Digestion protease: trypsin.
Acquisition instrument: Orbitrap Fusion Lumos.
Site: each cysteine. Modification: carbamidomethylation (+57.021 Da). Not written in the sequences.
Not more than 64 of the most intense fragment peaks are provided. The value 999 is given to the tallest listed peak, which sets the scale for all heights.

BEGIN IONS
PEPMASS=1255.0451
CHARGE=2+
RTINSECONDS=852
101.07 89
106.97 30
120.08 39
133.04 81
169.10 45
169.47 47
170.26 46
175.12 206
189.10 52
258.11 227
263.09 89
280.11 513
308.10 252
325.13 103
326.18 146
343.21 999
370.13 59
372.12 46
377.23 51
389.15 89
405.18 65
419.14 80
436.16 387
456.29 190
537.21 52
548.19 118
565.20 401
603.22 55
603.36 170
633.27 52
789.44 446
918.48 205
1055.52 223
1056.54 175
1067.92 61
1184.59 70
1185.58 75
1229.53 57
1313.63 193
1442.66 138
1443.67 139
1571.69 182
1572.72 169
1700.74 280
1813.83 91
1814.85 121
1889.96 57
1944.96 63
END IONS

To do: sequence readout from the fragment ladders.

From precursor m/z 1255.0451 and charge 2+, the neutral mass comes to 2508.076 Da.

Take water plus a proton (19.018) as the start and read the y series from the C-terminus:
y1 175.12: +156.10 = R
y3 343.21: +168.09 = a gap that may be A + P (this step gives no order)
y4 456.29: +113.08 = L/I
y5 603.36: +147.07 = F
y6 789.44: +186.08 = W
y7 918.48: +129.04 = E
y8 1055.52: +137.04 = H
y 1442.66: +387.14 = an unread stretch
y 1571.69: +129.03 = E
y 1700.74: +129.05 = E
y 1813.83: +113.09 = L/I
From the last y ion up to MH+: 695.25 = an unread stretch

b ions: N-terminus first, starting mass one proton (1.007):
b2 308.10: +307.09 = a gap that may be C(+57.02) + F (this step gives no order)
b3 436.16: +128.06 = Q
b4 565.20: +129.04 = E

Given the precursor mass, the b ion at 565.20 and the y ion at 1813.83 break bonds that are 131.06 apart: M

Result: [307.09]QEMLEE[387.14]HEWFL[168.09]R, incomplete where a mass is shown. L stands for leucine or isoleucine, which have the same mass.

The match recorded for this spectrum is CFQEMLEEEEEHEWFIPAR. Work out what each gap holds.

307.09 = C(+57.02)F (calculated 307.099)
387.14 = EEE (calculated 387.128)
168.09 = PA (calculated 168.090)
Peptide mass: 2508.073 Da (calculated).

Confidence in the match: 99%
Fragment assignments: immonium Q = 101.07; immonium F = 120.08; a1 = 133.04; internal PA = 169.10; y1 = 175.12; internal QE = 258.11; a2 = 280.11; b2 = 308.10; y3-NH3 = 326.18; y3 = 343.21; internal QEM = 389.15; internal FQE = 405.18; b3-NH3 = 419.14; b3 = 436.16; y4 = 456.29; a4 = 537.21; b4-NH3 = 548.19; b4 = 565.20; y5 = 603.36; y6 = 789.44; y7 = 918.48; y8 = 1055.52; y9 = 1184.59; y10 = 1313.63; y11 = 1442.66; y11 M+1 = 1443.67; y12 = 1571.69; y13 = 1700.74; y14 = 1813.83; y14 M+1 = 1814.85